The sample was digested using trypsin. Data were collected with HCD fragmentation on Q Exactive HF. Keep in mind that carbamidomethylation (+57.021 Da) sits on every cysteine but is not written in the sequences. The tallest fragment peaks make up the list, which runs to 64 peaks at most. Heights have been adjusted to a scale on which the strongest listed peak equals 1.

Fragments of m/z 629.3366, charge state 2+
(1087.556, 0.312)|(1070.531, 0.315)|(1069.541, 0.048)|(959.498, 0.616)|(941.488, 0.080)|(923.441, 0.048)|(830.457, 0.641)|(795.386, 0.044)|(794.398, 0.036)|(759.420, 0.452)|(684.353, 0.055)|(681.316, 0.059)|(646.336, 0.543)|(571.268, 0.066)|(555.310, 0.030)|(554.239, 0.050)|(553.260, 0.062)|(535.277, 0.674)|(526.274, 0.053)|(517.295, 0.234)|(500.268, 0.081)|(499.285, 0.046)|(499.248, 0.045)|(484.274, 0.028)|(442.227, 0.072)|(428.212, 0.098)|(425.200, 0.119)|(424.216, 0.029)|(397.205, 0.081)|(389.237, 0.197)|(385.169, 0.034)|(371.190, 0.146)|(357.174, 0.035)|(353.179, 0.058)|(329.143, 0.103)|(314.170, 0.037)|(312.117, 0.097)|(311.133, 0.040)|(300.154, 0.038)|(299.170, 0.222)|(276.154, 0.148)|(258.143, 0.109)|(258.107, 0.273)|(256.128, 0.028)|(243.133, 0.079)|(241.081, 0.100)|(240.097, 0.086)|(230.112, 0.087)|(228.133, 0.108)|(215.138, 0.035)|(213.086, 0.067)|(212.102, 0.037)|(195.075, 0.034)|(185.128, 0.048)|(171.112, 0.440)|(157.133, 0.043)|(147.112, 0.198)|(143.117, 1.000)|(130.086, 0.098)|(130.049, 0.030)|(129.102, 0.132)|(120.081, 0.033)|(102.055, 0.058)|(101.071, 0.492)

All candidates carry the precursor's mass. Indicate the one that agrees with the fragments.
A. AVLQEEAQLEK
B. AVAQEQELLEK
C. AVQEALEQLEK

C
Number of matched b and y ions: 6 for A, 7 for B and 13 for C.

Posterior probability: 99%
Marked peaks: imm(Q) at 101.071; imm(E) at 102.055; y1-H2O at 129.102; y1-NH3 at 130.086; a2 at 143.117; y1 at 147.112; internal-AL-CO at 157.133; b2 at 171.112; internal-AL at 185.128; internal-LE-CO at 215.138; internal-VQ at 228.133; internal-QE-CO at 230.112; internal-QE-H2O at 240.097; internal-LE at 243.133; internal-QE at 258.107; y2-H2O at 258.143; y2 at 276.154; b3 at 299.170; internal-QEA-H2O at 311.133; internal-EAL at 314.170; internal-QEA at 329.143; internal-LEQ-H2O at 353.179; internal-VQE at 357.174; internal-LEQ at 371.190; y3 at 389.237; b4 at 428.212; internal-QEAL at 442.227; internal-LEQL at 484.274; b5 at 499.248; y4-H2O at 499.285; y4-NH3 at 500.268; y4 at 517.295; y9-H2O 2+ at 535.277; y5 at 646.336; y6 at 759.420; y7 at 830.457; y8-H2O at 941.488; y8 at 959.498; y9-H2O at 1069.541; y9-NH3 at 1070.531; y9 at 1087.556